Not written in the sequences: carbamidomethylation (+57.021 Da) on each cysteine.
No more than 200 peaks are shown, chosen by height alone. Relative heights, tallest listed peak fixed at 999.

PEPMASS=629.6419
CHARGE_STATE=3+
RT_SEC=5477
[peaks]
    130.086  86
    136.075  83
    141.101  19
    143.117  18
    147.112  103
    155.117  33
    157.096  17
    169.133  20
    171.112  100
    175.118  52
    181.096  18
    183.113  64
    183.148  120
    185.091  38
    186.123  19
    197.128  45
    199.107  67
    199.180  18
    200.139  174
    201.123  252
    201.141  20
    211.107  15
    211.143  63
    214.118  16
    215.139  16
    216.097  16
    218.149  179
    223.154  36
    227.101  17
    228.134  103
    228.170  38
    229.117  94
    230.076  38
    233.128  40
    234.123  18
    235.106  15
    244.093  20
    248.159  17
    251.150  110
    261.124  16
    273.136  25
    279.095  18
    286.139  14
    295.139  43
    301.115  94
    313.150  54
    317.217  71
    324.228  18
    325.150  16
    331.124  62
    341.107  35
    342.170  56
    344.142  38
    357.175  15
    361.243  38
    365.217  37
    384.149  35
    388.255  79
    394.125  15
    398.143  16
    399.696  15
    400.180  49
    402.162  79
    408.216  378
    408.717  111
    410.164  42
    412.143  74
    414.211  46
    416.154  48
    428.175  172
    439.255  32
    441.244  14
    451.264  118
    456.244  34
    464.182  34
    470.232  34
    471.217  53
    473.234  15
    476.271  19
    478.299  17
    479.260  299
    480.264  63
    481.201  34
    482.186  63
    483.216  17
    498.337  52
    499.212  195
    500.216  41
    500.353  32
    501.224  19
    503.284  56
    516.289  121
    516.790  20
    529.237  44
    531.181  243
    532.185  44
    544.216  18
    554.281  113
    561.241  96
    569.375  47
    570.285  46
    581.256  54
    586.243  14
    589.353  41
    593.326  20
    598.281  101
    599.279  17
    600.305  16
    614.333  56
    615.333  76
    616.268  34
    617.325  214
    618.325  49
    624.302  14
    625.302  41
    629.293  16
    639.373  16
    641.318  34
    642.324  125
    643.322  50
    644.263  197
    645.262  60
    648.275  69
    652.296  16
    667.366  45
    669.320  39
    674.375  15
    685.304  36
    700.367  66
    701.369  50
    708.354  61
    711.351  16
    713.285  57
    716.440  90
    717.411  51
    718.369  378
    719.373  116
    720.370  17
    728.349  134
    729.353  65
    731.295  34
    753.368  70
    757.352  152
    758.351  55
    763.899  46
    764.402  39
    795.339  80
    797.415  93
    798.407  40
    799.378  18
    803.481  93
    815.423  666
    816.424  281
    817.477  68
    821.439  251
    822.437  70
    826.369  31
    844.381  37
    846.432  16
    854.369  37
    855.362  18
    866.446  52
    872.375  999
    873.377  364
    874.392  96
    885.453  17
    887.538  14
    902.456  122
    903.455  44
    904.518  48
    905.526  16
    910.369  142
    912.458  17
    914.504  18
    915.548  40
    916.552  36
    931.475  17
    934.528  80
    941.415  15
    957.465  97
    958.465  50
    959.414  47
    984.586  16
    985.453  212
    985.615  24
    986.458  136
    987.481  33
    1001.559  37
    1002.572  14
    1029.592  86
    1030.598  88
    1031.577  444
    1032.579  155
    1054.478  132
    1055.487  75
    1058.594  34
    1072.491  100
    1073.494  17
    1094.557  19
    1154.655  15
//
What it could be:
#1 DILHYDDLSPTNDAVAK, probability 0.99
Calculated mass: 1885.9058 Da | Explained intensity: 60% | Backbone bonds with an ion: 14 of 16 | Protein's organism: Mytilus edulis | Measured neutral mass: 1885.904 Da | Order taken from the database: D1-I2, L3-H4
Fragment annotation:
y1	147.112
y2	218.149
y3	317.217
y4	388.255
y5	503.284
y6	617.325
y7	718.369
y8	815.423
y8++	408.216
y9	902.456
b2	229.117
b4	479.260
b5	642.324
b6	757.352
b7	872.375
b8	985.453
b9	1072.491
y1-NH3	130.086
y2-H2O	200.139
y7-H2O	700.367
y8-H2O	797.415
b2-H2O	211.107
b7-H2O	854.369
b9-H2O	1054.478
a2	201.123
a4	451.264
a6	729.353
a7	844.381
a8	957.465
internal AV-CO	143.117
internal SP-CO	157.096
internal AV	171.112
internal PT-H2O	181.096
internal SP	185.091
internal PT	199.107
internal TN	216.097
internal LH-CO	223.154
internal ND	230.076
internal LH	251.150
internal YD	279.095
internal SPT	286.139
internal PTN-H2O	295.139
internal NDA	301.115
internal PTN	313.150
internal TND	331.124
internal DDL	344.142
internal DAVA	357.175
internal YDD	394.125
internal SPTN	400.180
internal TNDA	402.162
internal LHY	414.211
internal HYD	416.154
internal PTND	428.175
internal PTNDA	499.212
internal LHYD	529.237
internal HYDD	531.181
internal PTNDAV	598.281
imm Y	136.075
y2-H2O isotope	201.141
y8++ isotope	408.717
b4 isotope	480.264
internal PTNDA isotope	500.216
internal HYDD isotope	532.185
y6 isotope	618.325
b5 isotope	643.322
y7-H2O isotope	701.369
y7 isotope	719.373
y7 2nd isotope	720.370
b6 isotope	758.351
y8 isotope	816.424
b7 isotope	873.377
y9 isotope	903.455
a8 isotope	958.465
b8 isotope	986.458
b9-H2O isotope	1055.487
b9 isotope	1073.494

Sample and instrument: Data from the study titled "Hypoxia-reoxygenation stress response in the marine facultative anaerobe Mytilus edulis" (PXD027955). Material from Mytilus edulis was analysed. Sample details: material: digestive gland mitochondria; extract: phosphoprotein enrichment; treatment: hypoxia-reoxygenation (10 min anoxia, 15 min reoxygenation). enzyme=trypsin. The instrument was Q Exactive.